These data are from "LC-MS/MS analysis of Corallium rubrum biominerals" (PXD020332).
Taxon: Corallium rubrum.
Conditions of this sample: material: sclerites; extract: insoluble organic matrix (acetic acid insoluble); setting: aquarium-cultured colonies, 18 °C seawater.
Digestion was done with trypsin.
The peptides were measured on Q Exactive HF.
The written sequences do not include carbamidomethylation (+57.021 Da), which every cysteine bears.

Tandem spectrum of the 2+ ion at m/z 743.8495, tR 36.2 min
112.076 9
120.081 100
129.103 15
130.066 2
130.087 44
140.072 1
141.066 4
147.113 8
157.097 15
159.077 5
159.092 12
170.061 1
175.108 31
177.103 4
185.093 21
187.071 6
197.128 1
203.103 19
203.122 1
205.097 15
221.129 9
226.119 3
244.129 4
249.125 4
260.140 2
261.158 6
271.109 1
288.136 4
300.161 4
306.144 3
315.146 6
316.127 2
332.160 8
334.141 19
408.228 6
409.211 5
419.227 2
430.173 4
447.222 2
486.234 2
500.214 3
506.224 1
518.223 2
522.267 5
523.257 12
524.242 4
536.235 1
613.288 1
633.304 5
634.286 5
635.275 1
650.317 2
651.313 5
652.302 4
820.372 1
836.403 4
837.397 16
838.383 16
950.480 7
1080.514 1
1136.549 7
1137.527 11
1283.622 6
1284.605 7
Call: TTFGEIWQN[Deamidated]FNK picked at isotope +1
Certainty: 0.85
Other contenders: -
Mods: deamidation on N9
Formula: C69H96N16O21
Calculated mass: 1484.6936 Da
Explained intensity: 77%
Bond coverage: 9 of 11
From protein: Scleritin (I1VRM5)
Fragment annotation:
- y1 +K, 147.113
- y2 +N, 261.158
- y3 +F, 408.228
- y4 +N[Deamidated], 523.257
- y5 +Q, 651.313
- y6 +W, 837.397
- y7 +I, 950.480
- y9 +GE, 1136.549
- y10 +F, 1283.622
- b2 +TT, 203.103
- b5 +FGE, 536.235
- y1-H2O, 129.103
- y1-NH3, 130.087
- y2-NH3, 244.129
- y4-NH3, 506.224
- y5-NH3, 634.286
- y6-NH3, 820.372
- y10-H2O^2, 633.304
- b2-H2O, 185.093
- b3-H2O, 332.160
- b5-H2O, 518.223
- a2, 175.108
- int GE-CO, 159.077
- int FG-CO, 177.103
- int GE, 187.071
- int FG, 205.097
- int TF-CO, 221.129
- int TF, 249.125
- int WQ, 315.146
- int FGE, 334.141
- int WQN[Deamidated], 430.173
- Imm-F, 120.081
- Imm-W, 159.092